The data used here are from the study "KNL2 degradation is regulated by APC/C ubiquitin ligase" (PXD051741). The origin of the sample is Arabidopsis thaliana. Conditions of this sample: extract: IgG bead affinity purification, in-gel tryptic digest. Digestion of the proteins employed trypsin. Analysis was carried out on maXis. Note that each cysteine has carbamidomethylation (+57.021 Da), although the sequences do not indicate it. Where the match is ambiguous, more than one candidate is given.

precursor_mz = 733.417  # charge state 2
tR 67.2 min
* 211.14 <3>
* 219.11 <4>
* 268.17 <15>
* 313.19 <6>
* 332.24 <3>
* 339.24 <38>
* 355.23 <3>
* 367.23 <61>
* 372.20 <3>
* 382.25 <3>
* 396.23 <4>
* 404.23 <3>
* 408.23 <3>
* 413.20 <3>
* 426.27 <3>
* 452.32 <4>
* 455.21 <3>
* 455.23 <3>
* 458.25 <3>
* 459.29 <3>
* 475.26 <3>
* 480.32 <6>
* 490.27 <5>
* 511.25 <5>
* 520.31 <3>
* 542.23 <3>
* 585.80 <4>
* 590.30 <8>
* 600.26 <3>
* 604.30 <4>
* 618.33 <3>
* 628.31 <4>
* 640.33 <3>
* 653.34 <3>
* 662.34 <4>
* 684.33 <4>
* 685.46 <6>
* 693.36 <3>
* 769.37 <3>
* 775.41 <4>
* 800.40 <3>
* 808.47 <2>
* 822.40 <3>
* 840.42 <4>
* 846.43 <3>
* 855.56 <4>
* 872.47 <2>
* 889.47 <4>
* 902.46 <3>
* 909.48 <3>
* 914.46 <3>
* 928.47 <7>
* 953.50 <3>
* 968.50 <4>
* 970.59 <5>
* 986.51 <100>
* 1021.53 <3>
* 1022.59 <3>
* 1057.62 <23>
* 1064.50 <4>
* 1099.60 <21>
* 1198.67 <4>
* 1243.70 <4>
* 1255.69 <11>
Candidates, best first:
1. (+26.02)-LAGVIPNLADTVEK | very likely
Modified residues: an acetaldehyde adduct on the N-terminus
Calculated monoisotopic mass: 1464.8188 Da
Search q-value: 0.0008
Observed mass: 1464.819 Da
Order not shown by the fragments: L1-A2, A9-K14
Fragment assignments: b(2) (211.14), b(3) (268.17), a(4) (339.24), b(4) (367.23), int PNLA (396.23), a(5) (452.32), b(5) (480.32), int PNLAD (511.25), y(6) (662.34), y(7) (775.41), y(8) (889.47), y(9)-H2O (968.50), y(9) (986.51), y(10) (1099.60), y(11) (1198.67), y(12) (1255.69)